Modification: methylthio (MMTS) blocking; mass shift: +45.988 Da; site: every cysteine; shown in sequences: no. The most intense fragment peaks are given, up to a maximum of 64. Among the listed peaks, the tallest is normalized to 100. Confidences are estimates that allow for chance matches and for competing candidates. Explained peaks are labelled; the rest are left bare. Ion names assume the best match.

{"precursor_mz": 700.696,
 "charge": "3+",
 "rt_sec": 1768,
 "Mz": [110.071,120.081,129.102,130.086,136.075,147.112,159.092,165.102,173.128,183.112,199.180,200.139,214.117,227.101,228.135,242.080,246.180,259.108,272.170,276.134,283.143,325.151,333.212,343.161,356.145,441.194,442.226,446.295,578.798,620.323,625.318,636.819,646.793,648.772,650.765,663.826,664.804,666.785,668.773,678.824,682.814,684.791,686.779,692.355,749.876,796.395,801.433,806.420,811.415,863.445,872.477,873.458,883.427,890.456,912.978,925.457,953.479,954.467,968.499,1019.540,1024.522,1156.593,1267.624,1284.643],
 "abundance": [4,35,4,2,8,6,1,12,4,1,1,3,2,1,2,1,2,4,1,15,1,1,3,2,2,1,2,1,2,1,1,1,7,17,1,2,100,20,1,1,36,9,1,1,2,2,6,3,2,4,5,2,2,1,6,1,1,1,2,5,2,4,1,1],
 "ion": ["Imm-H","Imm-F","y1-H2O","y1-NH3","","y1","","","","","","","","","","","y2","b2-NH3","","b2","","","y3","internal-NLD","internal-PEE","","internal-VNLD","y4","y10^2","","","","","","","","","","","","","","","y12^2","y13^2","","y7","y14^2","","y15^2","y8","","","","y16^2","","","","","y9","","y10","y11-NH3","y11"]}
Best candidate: FQVNLDVQHFAPEEISVK
Confidence: 99%
Modifications: none
Elemental formula: C96H146N24O29
Measured neutral mass: 2099.066 Da

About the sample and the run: Proteolytic enzyme: trypsin. Data were collected with HCD fragmentation on Orbitrap Exploris 480.